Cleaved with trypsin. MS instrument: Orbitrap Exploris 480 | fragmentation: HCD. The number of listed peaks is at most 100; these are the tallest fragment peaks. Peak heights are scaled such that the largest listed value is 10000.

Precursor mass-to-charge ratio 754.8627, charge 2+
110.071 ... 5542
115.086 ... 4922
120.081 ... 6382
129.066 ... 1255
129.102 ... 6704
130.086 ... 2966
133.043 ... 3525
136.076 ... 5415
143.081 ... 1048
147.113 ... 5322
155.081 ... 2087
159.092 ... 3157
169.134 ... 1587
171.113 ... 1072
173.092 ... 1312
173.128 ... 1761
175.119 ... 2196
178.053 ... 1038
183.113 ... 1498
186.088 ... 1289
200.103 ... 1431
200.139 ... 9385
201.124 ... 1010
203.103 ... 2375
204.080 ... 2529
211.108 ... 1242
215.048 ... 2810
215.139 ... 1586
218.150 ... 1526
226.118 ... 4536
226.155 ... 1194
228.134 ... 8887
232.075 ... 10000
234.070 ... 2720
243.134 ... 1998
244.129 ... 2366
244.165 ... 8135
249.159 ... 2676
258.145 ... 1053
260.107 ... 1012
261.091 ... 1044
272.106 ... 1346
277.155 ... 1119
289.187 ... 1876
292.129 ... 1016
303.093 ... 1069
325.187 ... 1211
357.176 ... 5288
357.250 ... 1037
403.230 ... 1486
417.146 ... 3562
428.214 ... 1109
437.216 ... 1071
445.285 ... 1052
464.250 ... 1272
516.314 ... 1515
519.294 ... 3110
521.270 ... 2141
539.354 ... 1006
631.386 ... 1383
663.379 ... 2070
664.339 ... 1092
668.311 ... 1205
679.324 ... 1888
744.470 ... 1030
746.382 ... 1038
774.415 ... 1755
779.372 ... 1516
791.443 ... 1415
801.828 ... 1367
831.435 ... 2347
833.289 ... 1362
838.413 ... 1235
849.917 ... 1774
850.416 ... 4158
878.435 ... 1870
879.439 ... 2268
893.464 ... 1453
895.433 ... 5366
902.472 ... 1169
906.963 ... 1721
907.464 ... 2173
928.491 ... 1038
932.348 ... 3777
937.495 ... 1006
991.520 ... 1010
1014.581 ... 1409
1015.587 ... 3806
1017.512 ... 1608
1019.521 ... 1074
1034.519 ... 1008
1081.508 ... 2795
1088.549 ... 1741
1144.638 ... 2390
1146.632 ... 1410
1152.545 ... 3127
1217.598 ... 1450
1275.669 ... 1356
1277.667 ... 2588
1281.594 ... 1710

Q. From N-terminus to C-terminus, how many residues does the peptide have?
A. Length: 14 residues.

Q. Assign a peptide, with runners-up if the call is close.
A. NLEAWGGLM(ox)GPGYK (prob. 99%)

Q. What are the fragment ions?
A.
mz,ion
147.113,y1
464.250,y4
521.270,y5
668.311,y6
838.413,y8
895.433,y9
1081.508,y10
1152.545,y11
1281.594,y12
228.134,b2
357.176,b3
428.214,b4
129.102,y1-H2O
130.086,y1-NH3
774.415,y8-CH4SO
831.435,y9-CH4SO
1017.512,y10-CH4SO
1088.549,y11-CH4SO
1217.598,y12-CH4SO
211.108,b2-NH3
200.139,a2
136.076,imm. Y
159.092,imm. W

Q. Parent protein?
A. PLAT domain-containing protein (HID58_083068, A0ABQ7YE53, Brassica napus), residues 78 to 91; the same sequence is also encoded elsewhere (other genes: 2).

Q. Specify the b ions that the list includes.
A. b2, b3 and b4.

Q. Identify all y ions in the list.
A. y1, y4, y5, y6, y8, y9, y10, y11 and y12.